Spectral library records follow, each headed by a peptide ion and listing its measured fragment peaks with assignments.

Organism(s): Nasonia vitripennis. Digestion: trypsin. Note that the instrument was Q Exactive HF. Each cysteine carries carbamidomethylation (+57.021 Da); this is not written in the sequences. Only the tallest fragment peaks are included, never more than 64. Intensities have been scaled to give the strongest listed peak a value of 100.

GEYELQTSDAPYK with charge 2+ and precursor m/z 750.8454
110.072 26
120.081 8
129.102 72 y1-H2O
130.086 17 y1-NH3
136.076 100 imm. Y
141.066 5
147.113 32 y1
159.076 16 a2
171.113 5
175.119 28
185.091 7
186.124 11
187.071 17 b2
204.134 34
226.117 5
240.134 8
244.093 5
245.076 19
246.108 14
265.117 10
272.171 7
274.103 18 int SDA
279.097 16
293.112 23
303.202 20
312.178 22
350.134 12 b3
389.130 13
404.144 5
406.198 7 int YEL
407.227 26 y3
408.139 10
411.248 19
416.284 10
426.737 5
458.233 9
478.270 15 y4
479.175 10 b4
519.170 14
593.295 5 y5
649.354 10
680.324 14 y6
685.385 18
693.385 5
708.415 23
741.838 9 parent-H2O++
756.422 18
765.444 26
766.428 12
781.371 33 y7
852.465 38
855.492 25
891.418 9 y8-H2O
892.412 18
909.427 23 y8
933.471 27
934.462 9
984.497 5
1022.512 31 y9
1041.587 11
1083.571 15
1151.560 14 y10
1196.644 5
1227.655 8
Est. probability: 99%

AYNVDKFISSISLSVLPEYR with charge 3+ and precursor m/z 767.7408
159.091 39
169.098 24
173.129 32
175.119 32 y1
199.180 33
200.139 33
201.123 44
204.134 44
207.114 25 a2
215.139 32
227.176 21
228.135 30
235.109 21 b2
243.135 29
251.103 22
258.146 23
282.182 21
338.182 29 y2
341.219 24
349.150 19 b3
350.137 21
389.241 22
476.272 50
477.269 20
497.235 28
552.243 21
564.278 100 y4
643.416 47
651.313 28
677.360 92 y5
708.329 43
718.395 25
741.366 21
756.493 23
763.445 33
776.427 44 y6
781.441 20
816.412 22
821.413 52
825.398 20
833.423 86
863.464 98 y7
902.498 27
946.506 87
948.499 22
951.494 20 b8
972.586 39
973.574 24
976.540 28 y8
980.529 29
993.463 81
1049.557 20
1059.590 88
1061.579 26
1063.576 37 y9
1107.548 22 b10-H2O
1125.555 20 b10
1140.535 73
1141.539 82
1159.648 21
1213.589 24
1239.602 51
1271.629 26
1307.668 19 b12-H2O
Est. probability: 99%

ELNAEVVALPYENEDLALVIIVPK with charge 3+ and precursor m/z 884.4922
197.128 18 int VP
202.082 9
214.155 20
215.138 16 a2
225.122 12 b2-H2O
226.154 11 y2-H2O
228.134 14 int LN
233.128 13 int PY-CO
242.149 17
243.134 10 b2
244.165 100 y2
261.123 9 int PY
339.166 37 b3-H2O
342.201 12
343.234 23 y3
349.149 10
390.163 12 int PYE
410.202 36 b4-H2O
411.192 9 b4-NH3
456.319 10 y4
539.241 12 b5-H2O
557.263 21 b5
569.401 19 y5
633.249 9 int PYENE
638.310 9 b6-H2O
639.301 10 b6-NH3
656.325 19 b6
668.470 15 y6
737.378 9 b7-H2O
738.363 9 b7-NH3
748.278 20 int PYENED
755.388 16 b7
781.553 18 y7
809.407 11 b8-NH3
826.433 24 b8
852.596 19 y8
856.980 20 y15++
875.461 13
877.445 9
913.530 11 y16++
932.393 10
939.509 18 b9
952.512 24
965.674 9 y9
970.582 9
971.631 19
1024.515 14
1045.481 15
1055.006 18
1080.707 17 y10
1081.526 18
1144.557 17
1151.637 13
1163.558 9
1194.641 24
1228.766 16
1257.631 11
1299.729 31
1310.631 13
1323.771 14 y12
1341.706 16
1506.753 9
1526.785 15
1712.942 12 y15
Est. probability: 99%

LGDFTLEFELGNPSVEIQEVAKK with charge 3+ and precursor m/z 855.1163
187.144 12
199.181 11
215.139 17
217.137 100
221.128 14
245.131 29
249.123 19
251.101 14
277.118 13
286.139 36 b3
328.168 10
344.191 11
346.180 15
351.203 11
405.214 15
470.186 10
479.262 20
501.181 11
516.241 15 b5-H2O
534.254 12 b5
572.217 28
614.355 33 y11++
643.258 20
665.325 61
699.882 11 y13++
702.405 12 y6
731.356 21
756.421 13 y14++
776.370 10 b7
778.409 45
790.400 10
815.496 11 y7
861.442 11
876.397 13
891.490 47
894.487 16 y16++
895.465 11
914.502 33
930.885 13
944.536 27 y8
950.486 11 y17-NH3++
958.999 11 y17++
959.500 15 y17++ M+1
972.011 10
972.511 19
989.480 11
992.485 11
1036.524 18
1043.602 10 y9
1055.546 10
1066.065 10 y19++
1105.577 23
1110.079 24
1130.627 14 y10
1156.588 17
1160.603 67
1162.066 18
1217.613 13
1227.691 78 y11
1233.630 12
1331.643 10
1341.729 11 y12
1398.751 24 y13
1460.719 11
Est. probability: 99%